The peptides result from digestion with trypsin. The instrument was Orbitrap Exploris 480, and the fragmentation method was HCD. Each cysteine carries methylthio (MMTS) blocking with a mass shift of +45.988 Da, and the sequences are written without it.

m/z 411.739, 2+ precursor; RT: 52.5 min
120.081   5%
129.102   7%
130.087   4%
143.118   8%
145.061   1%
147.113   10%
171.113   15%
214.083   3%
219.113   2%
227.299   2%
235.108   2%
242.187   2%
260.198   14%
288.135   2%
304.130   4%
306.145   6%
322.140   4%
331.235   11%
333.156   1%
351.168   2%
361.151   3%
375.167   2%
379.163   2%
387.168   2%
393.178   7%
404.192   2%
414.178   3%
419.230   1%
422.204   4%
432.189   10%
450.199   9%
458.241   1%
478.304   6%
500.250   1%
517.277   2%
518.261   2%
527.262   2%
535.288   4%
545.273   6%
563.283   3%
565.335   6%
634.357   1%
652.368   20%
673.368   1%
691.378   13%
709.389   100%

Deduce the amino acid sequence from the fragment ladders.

The neutral mass is 821.463 Da for the 2+ precursor at m/z 411.739.

y series, C-terminal end first, starting from the mass of water plus a proton (19.018):
y1 147.113: +128.095 = K
y2 260.198: +113.085 = L/I
y3 331.235: +71.037 = A
y4 478.304: +147.069 = F
y5 565.335: +87.031 = S
y6 652.368: +87.033 = S
y7 709.389: +57.021 = G
Intact peptide (MH+) less the final y ion: 113.08 = L/I

b ladder from the N-terminus, baseline proton = 1.007:
b2 171.113: +170.106 = tentatively A + V, or G + L/I, order unknown
b? 563.283: +392.170 = residues not identified by this step
From the last b ion up to MH+ less water: 241.18 = tentatively K + L/I, order unknown

Matched to IGSSFALK, 821.465 Da calc. Caveat: nothing in these steps tells L from I.

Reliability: 99%
Annotation:
imm(F) 120.081
y1-H2O+ 129.102
y1-NH3+ 130.087
a2+ 143.118
int GS 145.061
y1+ 147.113
b2+ 171.113
int FA 219.113
int SF 235.108
y2-H2O+ 242.187
y2+ 260.198
int SFA-H2O 288.135
int SSF-H2O 304.130
int SFA 306.145
int SSF 322.140
y3+ 331.235
int GSSF 379.163
int SSFA 393.178
int SFAL 419.230
y4+ 478.304
a6+ 535.288
b6-H2O+ 545.273
b6+ 563.283
y5+ 565.335
y6-H2O+ 634.357
y6+ 652.368
y7-H2O+ 691.378
y7+ 709.389